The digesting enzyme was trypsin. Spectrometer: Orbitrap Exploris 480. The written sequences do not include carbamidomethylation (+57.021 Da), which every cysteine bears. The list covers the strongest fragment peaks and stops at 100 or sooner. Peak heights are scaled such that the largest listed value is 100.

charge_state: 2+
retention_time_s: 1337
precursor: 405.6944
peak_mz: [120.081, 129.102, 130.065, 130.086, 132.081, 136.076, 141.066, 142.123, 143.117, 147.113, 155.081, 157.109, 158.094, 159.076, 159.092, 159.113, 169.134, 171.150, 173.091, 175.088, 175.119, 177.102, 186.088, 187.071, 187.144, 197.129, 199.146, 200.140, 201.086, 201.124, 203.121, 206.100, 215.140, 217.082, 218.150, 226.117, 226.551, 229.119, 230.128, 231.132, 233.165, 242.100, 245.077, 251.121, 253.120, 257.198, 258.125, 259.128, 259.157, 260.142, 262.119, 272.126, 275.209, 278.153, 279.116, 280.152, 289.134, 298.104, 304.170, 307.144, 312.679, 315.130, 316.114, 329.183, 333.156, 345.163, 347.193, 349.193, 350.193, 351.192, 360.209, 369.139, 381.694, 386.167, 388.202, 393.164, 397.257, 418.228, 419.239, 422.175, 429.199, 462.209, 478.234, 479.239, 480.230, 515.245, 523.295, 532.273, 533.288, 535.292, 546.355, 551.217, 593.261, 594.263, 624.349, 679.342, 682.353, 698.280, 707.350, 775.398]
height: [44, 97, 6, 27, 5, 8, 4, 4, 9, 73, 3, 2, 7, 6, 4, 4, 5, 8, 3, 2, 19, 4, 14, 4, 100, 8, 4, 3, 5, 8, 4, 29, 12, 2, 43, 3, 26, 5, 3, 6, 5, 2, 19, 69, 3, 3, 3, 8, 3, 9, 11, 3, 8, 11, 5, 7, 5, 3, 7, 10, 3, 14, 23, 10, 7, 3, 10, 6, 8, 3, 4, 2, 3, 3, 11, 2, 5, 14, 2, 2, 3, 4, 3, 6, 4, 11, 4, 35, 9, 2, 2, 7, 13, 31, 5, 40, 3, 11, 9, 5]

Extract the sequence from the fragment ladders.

For the precursor at m/z 405.6944 in charge state 2+, the neutral mass is 809.374 Da.

y ions, from the C-terminus, starting at water plus a proton (19.018):
y1 147.113: +128.095 = K
y2 218.150: +71.037 = A
y3 347.193: +129.043 = E
y4 418.228: +71.035 = A
y5 532.273: +114.045 = N
y6 679.342: +147.069 = F
Beyond the last y ion, up to the whole peptide (MH+): 131.04 = M

From a start of one proton (1.007), the b ions read from the N-terminal end:
b2 279.116: +278.109 = a mass that would fit D + Y, or F + M
b3 393.164: +114.048 = N

The match is the peptide MFNAEAK. Its calculated mass is 809.374 Da.

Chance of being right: 0.99
Peak identities: 147.113 is y1; 218.150 is y2; 347.193 is y3; 418.228 is y4; 532.273 is y5; 679.342 is y6; 279.116 is b2; 393.164 is b3; 129.102 is y1-H2O; 130.086 is y1-NH3; 200.140 is y2-H2O; 201.124 is y2-NH3; 329.183 is y3-H2O; 515.245 is y5-NH3; 258.125 is y5-NH3++; 251.121 is a2; 272.126 is internal-AEA; 315.130 is internal-NAE; 333.156 is internal-FNA; 386.167 is internal-NAEA; 120.081 is imm(F)